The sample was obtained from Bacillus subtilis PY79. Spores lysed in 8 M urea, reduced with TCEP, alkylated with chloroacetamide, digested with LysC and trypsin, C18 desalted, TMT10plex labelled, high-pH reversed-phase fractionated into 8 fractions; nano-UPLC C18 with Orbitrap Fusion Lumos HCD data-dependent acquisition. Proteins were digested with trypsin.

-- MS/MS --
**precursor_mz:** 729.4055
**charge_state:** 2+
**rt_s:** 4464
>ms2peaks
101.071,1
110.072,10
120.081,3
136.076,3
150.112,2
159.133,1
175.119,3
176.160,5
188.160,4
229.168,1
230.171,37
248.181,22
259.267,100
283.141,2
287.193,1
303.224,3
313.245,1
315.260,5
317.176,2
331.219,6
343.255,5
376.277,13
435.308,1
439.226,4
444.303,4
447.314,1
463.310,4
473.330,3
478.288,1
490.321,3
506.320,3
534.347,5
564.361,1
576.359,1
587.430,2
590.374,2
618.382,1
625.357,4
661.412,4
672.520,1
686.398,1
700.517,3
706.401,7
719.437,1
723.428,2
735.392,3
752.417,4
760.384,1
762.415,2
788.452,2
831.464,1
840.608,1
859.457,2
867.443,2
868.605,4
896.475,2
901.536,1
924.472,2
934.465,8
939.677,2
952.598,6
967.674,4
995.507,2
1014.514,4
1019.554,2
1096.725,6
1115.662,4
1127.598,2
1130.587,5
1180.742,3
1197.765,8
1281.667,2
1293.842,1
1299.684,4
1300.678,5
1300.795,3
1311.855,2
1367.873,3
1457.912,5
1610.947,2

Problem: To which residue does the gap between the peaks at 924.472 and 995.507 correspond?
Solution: Taking the difference yields 71.035, in agreement with alanine (A), residue mass 71.037.

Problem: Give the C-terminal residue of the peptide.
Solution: Lysine, written K.

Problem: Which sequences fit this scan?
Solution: (tmt)-TLFDW(diox)ASK(tmt)
How sure: high

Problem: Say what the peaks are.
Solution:
m/z 376.277: y1
m/z 463.310: y2
m/z 534.347: y3
m/z 752.417: y4
m/z 867.443: y5
m/z 1014.514: y6
m/z 1127.598: y7
m/z 331.219: b1
m/z 444.303: b2
m/z 706.401: b4
m/z 924.472: b5
m/z 995.507: b6
m/z 735.392: y4-NH3
m/z 303.224: a1
m/z 896.475: a5
m/z 120.081: imm(F)
m/z 230.171: intact tag

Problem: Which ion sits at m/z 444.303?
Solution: The peak at m/z 444.303 belongs to b2, i.e. the first 2 residues (TL), charge 1+.

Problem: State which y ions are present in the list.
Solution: y1, y2, y3, y4, y5, y6 and y7.

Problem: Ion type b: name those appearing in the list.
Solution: b1, b2, b4, b5 and b6.

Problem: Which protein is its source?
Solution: Putative NAD(P)H nitroreductase YfkO (yfkO, O34475), residues 138 to 145.